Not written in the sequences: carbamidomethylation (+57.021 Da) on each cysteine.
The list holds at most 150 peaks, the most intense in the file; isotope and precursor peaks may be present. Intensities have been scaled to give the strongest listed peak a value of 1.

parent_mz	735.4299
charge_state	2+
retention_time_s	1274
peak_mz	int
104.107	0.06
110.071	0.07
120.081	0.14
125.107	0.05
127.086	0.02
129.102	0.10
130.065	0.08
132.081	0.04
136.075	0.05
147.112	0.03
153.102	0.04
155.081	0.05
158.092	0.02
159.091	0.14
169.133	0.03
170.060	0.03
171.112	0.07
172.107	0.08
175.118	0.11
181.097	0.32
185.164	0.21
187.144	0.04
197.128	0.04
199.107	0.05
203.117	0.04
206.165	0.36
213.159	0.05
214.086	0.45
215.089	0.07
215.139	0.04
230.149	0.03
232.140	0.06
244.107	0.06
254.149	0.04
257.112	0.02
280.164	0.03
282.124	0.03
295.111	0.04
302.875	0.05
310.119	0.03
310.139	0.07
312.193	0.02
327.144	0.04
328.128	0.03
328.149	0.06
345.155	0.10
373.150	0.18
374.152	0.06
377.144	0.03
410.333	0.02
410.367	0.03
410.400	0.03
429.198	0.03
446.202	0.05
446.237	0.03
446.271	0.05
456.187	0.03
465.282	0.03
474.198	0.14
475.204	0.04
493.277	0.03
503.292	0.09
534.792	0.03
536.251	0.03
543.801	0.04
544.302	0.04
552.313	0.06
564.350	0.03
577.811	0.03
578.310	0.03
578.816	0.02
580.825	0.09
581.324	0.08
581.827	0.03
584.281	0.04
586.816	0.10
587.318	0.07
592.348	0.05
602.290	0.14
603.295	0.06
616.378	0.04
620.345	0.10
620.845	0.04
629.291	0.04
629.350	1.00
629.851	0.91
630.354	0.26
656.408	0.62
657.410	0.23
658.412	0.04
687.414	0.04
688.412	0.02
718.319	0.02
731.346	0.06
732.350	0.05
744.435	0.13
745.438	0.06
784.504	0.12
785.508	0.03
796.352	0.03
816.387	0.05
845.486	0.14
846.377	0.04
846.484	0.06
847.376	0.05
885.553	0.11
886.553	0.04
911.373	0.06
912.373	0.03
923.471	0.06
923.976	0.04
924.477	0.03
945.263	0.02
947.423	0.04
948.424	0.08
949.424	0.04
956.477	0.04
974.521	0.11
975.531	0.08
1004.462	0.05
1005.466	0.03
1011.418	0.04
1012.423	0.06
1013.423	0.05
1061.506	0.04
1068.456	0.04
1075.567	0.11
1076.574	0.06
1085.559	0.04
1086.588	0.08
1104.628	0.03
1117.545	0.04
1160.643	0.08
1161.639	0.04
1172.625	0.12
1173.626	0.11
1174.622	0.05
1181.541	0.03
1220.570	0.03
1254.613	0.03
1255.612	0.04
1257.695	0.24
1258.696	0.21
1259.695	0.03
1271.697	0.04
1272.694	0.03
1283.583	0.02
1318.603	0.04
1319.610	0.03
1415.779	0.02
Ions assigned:
m/z 175.118: y1 +R
m/z 232.140: y2 +G
m/z 446.271: y4 +TI
m/z 656.408: y6 +PI
m/z 784.504: y7 +K
m/z 885.553: y8 +T
m/z 552.313: y9 2+ +W(+31.99)
m/z 1160.643: y10 +G
m/z 580.825: y10 2+
m/z 1257.695: y11 +P
m/z 629.350: y11 2+
m/z 213.159: b2 +LV
m/z 158.092: y1-NH3
m/z 1086.588: y9-NH3
m/z 543.801: y9-NH3 2+
m/z 620.345: y11-H2O 2+
m/z 185.164: a2
m/z 254.149: internal VPG
m/z 312.193: internal PIT
m/z 373.150: internal PGW(+31.99)
m/z 377.144: internal GW(+31.99)T
m/z 474.198: internal PGW(+31.99)T
m/z 602.290: internal PGW(+31.99)TK
m/z 159.091: W immonium
m/z 374.152: internal PGW(+31.99) isotope
m/z 475.204: internal PGW(+31.99)T isotope
m/z 544.302: y9-NH3 2+ isotope
m/z 581.324: y10 2+ isotope
m/z 581.827: y10 2+ 2nd isotope
m/z 603.295: internal PGW(+31.99)TK isotope
m/z 620.845: y11-H2O 2+ isotope
m/z 629.851: y11 2+ isotope
m/z 630.354: y11 2+ 2nd isotope
m/z 657.410: y6 isotope
m/z 658.412: y6 2nd isotope
m/z 785.508: y7 isotope
m/z 886.553: y8 isotope
m/z 1161.639: y10 isotope
m/z 1258.696: y11 isotope
m/z 1259.695: y11 2nd isotope
Possible identities:
1. LVPGW(+31.99)TKPITIGR	0.90
Elemental formula: C68H112N18O18
Precursor mass error: +3.4 ppm
Backbone bonds with an ion: 9 of 12
Source protein: Isocitrate dehydrogenase [NADP], mitochondrial (Idh2, P54071)

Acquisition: Taxon: Mus musculus. Heart lysates in RIPA buffer immunoprecipitated with anti-DBT, anti-MCCA or IgG on protein G beads; tryptic peptides analysed label-free by nanoLC C18 on Q Exactive HF, positive ESI, data-dependent acquisition. Digestion enzyme: trypsin. The fragments were produced by HCD.